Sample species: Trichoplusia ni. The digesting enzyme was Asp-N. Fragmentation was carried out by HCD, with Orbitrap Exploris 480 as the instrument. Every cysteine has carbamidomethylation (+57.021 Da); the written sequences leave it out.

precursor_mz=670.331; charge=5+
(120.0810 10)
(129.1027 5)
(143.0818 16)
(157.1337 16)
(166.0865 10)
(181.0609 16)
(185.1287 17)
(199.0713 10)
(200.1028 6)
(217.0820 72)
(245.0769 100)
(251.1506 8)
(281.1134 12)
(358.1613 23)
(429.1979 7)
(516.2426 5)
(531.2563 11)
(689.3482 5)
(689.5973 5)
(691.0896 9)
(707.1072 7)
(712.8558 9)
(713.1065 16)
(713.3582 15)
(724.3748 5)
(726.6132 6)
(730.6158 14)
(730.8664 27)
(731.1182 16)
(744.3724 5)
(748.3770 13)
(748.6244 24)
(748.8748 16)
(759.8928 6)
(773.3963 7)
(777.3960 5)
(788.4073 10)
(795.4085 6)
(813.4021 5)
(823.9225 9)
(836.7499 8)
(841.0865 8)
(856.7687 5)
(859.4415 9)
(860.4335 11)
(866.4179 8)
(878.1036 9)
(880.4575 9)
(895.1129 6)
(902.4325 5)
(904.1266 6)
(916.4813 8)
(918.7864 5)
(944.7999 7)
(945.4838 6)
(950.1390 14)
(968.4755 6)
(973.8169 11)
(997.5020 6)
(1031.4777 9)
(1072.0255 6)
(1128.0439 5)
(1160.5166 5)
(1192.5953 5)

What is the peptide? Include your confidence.
DELAAAQQHLQASEQRVAQLEEENKHLDF
Reliability: 0.99

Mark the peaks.
ion	m/z
b2	245.0769
a2	217.0820
b3	358.1613
internal LA	185.1287
internal LA-28	157.1337
internal AA	143.0818
y24^3	950.1390
y2	281.1134
y4	531.2563
y25^3	973.8169
y1	166.0865
F immonium	120.0810
y8	1031.4777
y21^3	841.0865
internal HL	251.1506
b4	429.1979
y6	773.3963
internal AQ	200.1028
y18^2	1072.0255
y26^3	997.5020
y7	902.4325
y20^2	1192.5953
y8^2	516.2426
y9	1160.5166

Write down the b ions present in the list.
b2, b3 and b4.

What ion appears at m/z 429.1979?
m/z 429.1979 = b4; the first 4 residues (DELA), charge 1+.